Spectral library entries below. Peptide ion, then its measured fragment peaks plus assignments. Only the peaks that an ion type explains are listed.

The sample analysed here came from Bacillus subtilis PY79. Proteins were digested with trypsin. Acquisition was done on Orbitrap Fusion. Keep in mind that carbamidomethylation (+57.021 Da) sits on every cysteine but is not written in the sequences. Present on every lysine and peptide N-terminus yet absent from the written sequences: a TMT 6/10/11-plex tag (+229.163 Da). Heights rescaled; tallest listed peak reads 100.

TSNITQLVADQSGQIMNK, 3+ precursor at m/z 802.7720
101.0710 = 10 (immonium Q), 143.1179 = 2 (int. VA-CO), 171.1128 = 2 (int. VA), 185.1648 = 3 (int. LV-CO), 187.0715 = 3 (int. AD),
198.0872 = 2 (int. QS-H2O), 212.1031 = 3 (int. TQ-H2O), 213.1599 = 3 (int. LV), 216.0980 = 3 (int. QS), 230.1138 = 7 (int. TQ),
230.1703 = 62 (intact tag), 242.1499 = 3 (int. QL), 244.0929 = 7 (int. DQ), 255.1089 = 2 (int. QSG-H2O), 273.1198 = 5 (int. QSG),
286.1403 = 2 (int. VAD), 315.1301 = 2 (int. ADQ), 331.1255 = 2 (int. DQS), 331.2185 = 4 (b1+), 376.2764 = 34 (y1+),
402.1635 = 2 (int. ADQS), 418.2512 = 5 (b2+), 473.2926 = 6 (y2-NH3+), 490.3196 = 36 (y2+), 504.2989 = 2 (a3+),
532.2941 = 52 (b3+), 604.3359 = 2 (y3-NH3+), 617.3833 = 13 (a4+), 621.3608 = 60 (y3+), 645.3787 = 52 (b4+),
718.4278 = 2 (a5+), 728.4152 = 74 (b5-H2O+), 734.4454 = 28 (y4+), 746.4271 = 43 (b5+), 845.4802 = 3 (y5-NH3+),
846.4887 = 14 (a6+), 856.4744 = 33 (b6-H2O+), 862.5000 = 3 (y5+), 874.4860 = 100 (b6+), 902.4988 = 2 (y6-NH3+),
919.5255 = 20 (y6+), 959.5760 = 6 (a7+), 970.5450 = 3 (b7-NH3+), 987.5693 = 61 (b7+), 1006.5590 = 16 (y7+),
1058.6475 = 3 (a8+), 1086.6368 = 21 (b8+), 1117.5974 = 7 (y8-NH3+), 1134.6144 = 5 (y8+), 1157.6740 = 10 (b9+),
1249.6445 = 5 (y9+), 1272.7059 = 8 (b10+), 1320.6759 = 4 (y10+)
Probability: 99%

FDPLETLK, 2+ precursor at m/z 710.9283
102.0552 = 4 (immonium E), 120.0811 = 32 (immonium F), 230.1708 = 100 (intact tag), 349.2450 = 8 (a1+), 376.2771 = 41 (y1+),
377.2397 = 12 (b1+), 489.3617 = 11 (y2+), 492.2675 = 67 (b2+), 589.3209 = 3 (b3+), 590.4097 = 15 (y3+),
674.4128 = 7 (a4+), 702.4065 = 7 (b4+), 719.4529 = 9 (y4+), 803.4513 = 3 (a5+), 831.4486 = 11 (b5+),
832.5380 = 3 (y5+), 914.4791 = 4 (b6-H2O+), 929.5894 = 49 (y6+), 932.4947 = 5 (b6+), 1044.6157 = 6 (y7+),
1045.5885 = 4 (b7+)
Probability: 99%

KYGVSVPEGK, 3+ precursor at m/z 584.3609
199.1081 = 5 (int. PE-CO), 227.1031 = 3 (int. PE), 230.1706 = 35 (intact tag), 284.1248 = 2 (int. PEG), 376.2767 = 10 (y1+),
433.2983 = 28 (y2+), 544.3307 = 3 (y3-H2O+), 559.4349 = 7 (a1+), 562.3417 = 22 (y3+), 587.4300 = 11 (b1+),
641.3839 = 2 (y4-H2O+), 659.3945 = 84 (y4+), 722.4973 = 7 (a2+), 750.4920 = 7 (b2+), 758.4631 = 5 (y5+),
779.5198 = 4 (a3+), 807.5123 = 34 (b3+), 845.4944 = 7 (y6+), 878.5882 = 53 (a4+), 906.5770 = 44 (b4+),
965.6210 = 35 (a5+), 975.6055 = 24 (b5-H2O+), 993.6154 = 100 (b5+), 1001.5862 = 3 (y8+), 1064.6895 = 36 (a6+),
1074.6726 = 6 (b6-H2O+), 1092.6841 = 17 (b6+), 1164.6472 = 3 (y9+)
Probability: 99%